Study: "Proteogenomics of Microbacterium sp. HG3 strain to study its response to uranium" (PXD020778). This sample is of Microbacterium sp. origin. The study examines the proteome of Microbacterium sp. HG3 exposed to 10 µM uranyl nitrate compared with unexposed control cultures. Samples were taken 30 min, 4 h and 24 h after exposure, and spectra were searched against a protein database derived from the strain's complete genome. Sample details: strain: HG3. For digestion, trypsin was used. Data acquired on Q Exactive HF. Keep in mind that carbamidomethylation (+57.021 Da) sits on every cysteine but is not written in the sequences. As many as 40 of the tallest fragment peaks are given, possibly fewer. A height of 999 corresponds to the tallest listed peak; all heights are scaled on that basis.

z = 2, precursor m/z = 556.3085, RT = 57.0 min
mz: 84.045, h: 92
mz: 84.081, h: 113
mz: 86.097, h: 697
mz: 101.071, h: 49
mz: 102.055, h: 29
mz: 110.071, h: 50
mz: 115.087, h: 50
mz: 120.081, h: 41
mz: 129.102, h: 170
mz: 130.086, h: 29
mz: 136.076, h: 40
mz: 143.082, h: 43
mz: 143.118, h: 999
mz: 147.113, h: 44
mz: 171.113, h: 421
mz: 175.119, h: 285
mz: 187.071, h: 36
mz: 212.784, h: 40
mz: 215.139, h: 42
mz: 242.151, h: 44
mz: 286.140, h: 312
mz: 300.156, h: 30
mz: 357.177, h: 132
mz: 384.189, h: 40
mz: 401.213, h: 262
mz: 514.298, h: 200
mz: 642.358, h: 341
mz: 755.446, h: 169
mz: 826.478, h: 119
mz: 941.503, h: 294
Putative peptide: GIDALQIPER
ID confidence: strong, 95%
PTMs: none
Chemical formula: C48H82N14O16
Calculated mass: 1110.6033 Da
Share of listed intensity explained: 87%
Backbone bonds with an ion: 7 of 9
Residues whose order the peaks leave open: G1-I2, P8-E9
Matched peaks:
175.119	y1 +R
401.213	y3 +PE
514.298	y4 +I
642.358	y5 +Q
755.446	y6 +L
826.478	y7 +A
941.503	y8 +D
171.113	b2 +GI
286.140	b3 +D
357.177	b4 +A
384.189	y3-NH3
143.118	a2
187.071	int(DA)
242.151	int(LQ)
300.156	int(IDA)
84.045	Imm-E-H2O
86.097	Imm-L/I
101.071	Imm-Q
102.055	Imm-E